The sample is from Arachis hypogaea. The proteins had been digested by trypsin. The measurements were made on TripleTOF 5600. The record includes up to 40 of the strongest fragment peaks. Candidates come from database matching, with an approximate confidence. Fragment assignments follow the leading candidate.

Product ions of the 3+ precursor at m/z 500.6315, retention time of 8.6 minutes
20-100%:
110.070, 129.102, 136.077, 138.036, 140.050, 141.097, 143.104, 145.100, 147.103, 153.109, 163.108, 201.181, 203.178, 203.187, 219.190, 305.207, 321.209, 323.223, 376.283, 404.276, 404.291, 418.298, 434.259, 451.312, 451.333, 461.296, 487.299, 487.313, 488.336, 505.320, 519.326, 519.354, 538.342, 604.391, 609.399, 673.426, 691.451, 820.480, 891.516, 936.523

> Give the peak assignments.
305.207 cleaved tag
376.283 a1
404.276 b1
451.312 y1
487.313 b2-H2O
505.320 b2
538.342 y2
604.391 b3
673.426 b4-H2O
820.480 b5
891.516 b6

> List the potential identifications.
- (+304.21)-VTVSEAASK(+304.21) | near certain, 99%

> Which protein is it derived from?
Transmembrane protein (Ahy_A03g010258, A0A445DLS6), residues 148 to 156.

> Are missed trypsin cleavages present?
Count: 0.

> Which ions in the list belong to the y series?
y1 and y2.